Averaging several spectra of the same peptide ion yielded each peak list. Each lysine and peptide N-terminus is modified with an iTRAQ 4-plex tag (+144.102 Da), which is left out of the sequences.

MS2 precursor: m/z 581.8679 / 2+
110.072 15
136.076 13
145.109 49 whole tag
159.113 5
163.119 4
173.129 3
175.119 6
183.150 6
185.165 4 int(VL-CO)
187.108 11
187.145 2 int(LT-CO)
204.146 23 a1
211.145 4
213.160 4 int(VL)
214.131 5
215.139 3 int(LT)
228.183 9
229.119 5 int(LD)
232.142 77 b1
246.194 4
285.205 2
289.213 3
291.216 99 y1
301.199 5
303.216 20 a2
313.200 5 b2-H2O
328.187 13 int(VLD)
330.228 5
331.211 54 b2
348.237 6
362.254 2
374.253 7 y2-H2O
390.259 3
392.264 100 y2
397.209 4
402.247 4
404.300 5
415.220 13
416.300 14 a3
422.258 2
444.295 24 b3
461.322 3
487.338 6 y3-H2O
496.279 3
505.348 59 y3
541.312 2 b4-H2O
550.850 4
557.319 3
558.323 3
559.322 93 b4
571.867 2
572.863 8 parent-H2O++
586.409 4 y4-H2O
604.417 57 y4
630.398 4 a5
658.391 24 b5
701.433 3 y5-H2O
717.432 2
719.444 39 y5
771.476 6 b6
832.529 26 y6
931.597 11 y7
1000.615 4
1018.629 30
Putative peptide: SVLDVLTK
Est. probability: 99%
Mods: only the fixed ones | Chemical formula: C47[13C]6H95N11[15N]2O15 | Monoisotopic mass: 1161.7213 Da | Explained intensity: 81%

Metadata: Species of origin: Plasmodium falciparum. Fragmentation method: HCD.